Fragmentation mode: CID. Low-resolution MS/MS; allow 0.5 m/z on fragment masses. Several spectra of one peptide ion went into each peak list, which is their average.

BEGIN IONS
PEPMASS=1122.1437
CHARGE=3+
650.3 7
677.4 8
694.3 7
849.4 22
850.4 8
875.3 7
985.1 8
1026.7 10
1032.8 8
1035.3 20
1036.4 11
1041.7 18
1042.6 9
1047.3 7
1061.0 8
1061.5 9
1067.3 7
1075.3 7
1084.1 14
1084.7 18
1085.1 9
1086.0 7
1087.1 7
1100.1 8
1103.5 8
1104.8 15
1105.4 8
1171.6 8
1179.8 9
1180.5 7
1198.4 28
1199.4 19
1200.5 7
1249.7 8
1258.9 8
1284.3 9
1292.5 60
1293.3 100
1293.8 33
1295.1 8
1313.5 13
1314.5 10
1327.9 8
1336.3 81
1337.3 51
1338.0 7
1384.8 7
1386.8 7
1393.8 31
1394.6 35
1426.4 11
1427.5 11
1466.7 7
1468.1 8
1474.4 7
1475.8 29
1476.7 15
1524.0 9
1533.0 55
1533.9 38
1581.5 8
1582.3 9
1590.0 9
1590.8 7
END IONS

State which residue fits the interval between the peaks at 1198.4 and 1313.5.
Gap 115.1: aspartate (D), residue mass 115.0.

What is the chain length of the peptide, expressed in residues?
It contains 28 residues.

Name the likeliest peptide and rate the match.
WNDYDSPEEFNFASHVLDYWAQMEGEGK
Probability: 99%

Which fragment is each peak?
y6 (650.3) | y8 (849.4) | y9 (1035.3) | y10 (1198.4) | y11 (1313.5) | y12 (1426.4) | y15²⁺ (875.3) | y18²⁺ (1041.7) | y20²⁺ (1179.8) | y22²⁺ (1292.5) | y23²⁺ (1336.3) | y24²⁺ (1393.8) | y26²⁺ (1533.0) | y27²⁺ (1590.0) | b5 (694.3) | b17²⁺ (1026.7) | b18²⁺ (1084.1) | b21²⁺ (1293.8) | y10-H2O (1180.5) | b20-H2O²⁺ (1249.7) | y8 iso1 (850.4) | y9 iso1 (1036.4) | y10 iso1 (1199.4) | y11 iso1 (1314.5) | y12 iso1 (1427.5)

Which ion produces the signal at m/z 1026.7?
mz=1026.7; ion=b17²⁺; description=the first 17 residues (WNDYDSPEEFNFASHVL), charge 2+

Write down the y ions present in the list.
y6, y8, y9, y10, y11, y12, y15, y18, y20, y22, y23, y24, y26 and y27.

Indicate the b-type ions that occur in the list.
b5, b17, b18 and b21.